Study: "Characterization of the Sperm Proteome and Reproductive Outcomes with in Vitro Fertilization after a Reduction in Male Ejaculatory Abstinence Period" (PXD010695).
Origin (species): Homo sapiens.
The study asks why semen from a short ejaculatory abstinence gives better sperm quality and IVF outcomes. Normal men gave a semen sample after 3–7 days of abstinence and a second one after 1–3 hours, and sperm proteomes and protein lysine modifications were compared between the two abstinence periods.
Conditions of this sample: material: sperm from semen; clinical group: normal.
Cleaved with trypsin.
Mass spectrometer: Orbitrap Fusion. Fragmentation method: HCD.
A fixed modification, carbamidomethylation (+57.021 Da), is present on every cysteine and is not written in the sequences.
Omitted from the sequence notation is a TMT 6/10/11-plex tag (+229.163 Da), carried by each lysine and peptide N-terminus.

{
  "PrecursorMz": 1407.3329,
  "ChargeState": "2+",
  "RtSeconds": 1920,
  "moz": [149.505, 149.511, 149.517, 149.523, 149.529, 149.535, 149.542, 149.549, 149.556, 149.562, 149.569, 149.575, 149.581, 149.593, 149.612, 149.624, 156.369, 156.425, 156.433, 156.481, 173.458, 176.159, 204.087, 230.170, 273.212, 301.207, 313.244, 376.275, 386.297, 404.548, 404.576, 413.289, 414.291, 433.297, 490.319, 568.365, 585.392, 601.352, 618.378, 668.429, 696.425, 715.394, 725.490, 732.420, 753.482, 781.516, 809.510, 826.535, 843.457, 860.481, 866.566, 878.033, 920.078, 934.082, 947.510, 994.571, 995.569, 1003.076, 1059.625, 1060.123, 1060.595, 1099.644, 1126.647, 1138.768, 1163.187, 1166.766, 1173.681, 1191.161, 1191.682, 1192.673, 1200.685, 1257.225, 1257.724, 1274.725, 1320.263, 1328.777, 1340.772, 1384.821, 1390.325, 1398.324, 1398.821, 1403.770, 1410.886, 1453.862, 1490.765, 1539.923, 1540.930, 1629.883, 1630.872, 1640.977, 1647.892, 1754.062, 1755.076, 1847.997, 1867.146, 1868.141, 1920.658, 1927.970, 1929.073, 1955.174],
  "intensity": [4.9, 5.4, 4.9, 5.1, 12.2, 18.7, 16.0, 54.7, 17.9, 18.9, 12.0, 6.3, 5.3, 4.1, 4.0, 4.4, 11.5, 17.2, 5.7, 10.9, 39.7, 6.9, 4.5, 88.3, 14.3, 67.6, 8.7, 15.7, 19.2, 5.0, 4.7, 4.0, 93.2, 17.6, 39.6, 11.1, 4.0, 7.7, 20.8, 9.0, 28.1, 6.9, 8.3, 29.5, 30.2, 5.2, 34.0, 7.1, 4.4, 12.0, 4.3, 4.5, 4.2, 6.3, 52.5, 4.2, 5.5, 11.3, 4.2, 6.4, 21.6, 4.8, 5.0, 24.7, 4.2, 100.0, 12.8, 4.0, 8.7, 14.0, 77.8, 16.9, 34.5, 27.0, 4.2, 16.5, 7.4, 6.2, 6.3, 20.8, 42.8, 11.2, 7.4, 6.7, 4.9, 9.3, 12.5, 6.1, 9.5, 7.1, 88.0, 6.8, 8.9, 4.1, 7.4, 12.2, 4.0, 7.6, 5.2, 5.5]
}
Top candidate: ALPGQLKPFETLLSQNQGGK (confident, 99%)
Modified residues: only the fixed ones
Chemical formula: C119[13C]12H216N29[15N]3O35
Monoisotopic mass: 2812.6419 Da
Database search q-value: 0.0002
Source protein: Glutathione S-transferase P (GSTP1, P09211)
Residues: 122-141
Taxon: Homo sapiens
Observed mass: 2812.651 Da
Order not shown by the fragments: P3-G4, P8-F9
Annotation: {"y1": 376.275, "y2": 433.297, "y3": 490.319, "y4": 618.378, "y5": 732.420, "y6": 860.481, "y7": 947.510, "y8": 1060.595, "y9": 1173.681, "y10": 1274.725, "y11": 1403.770, "y13": 1647.892, "y14(2+)": 1003.076, "y15(2+)": 1059.625, "y18(2+)": 1200.685, "y19(2+)": 1257.225, "b1": 301.207, "b2": 414.291, "b4": 568.365, "b5": 696.425, "b6": 809.510, "b7": 1166.766, "b9": 1410.886, "b10": 1539.923, "b11": 1640.977, "b12": 1754.062, "b13": 1867.146, "b13(2+)": 934.082, "y4-NH3": 601.352, "y5-NH3": 715.394, "y6-NH3": 843.457, "y13-H2O": 1629.883, "y13-NH3": 1630.872, "y14-NH3(2+)": 994.571, "y18-H2O(2+)": 1191.682, "a1": 273.212, "a2": 386.297, "a5": 668.429, "a6": 781.516, "a7": 1138.768, "precursor-H2O(2+)": 1398.324, "precursor-NH3(2+)": 1398.821, "internal-PGQLK": 753.482, "cleaved tag": 230.170, "y15(2+) M+1": 1060.123, "y19(2+) M+1": 1257.724, "b10 M+1": 1540.930, "b12 M+1": 1755.076, "b13 M+1": 1868.141}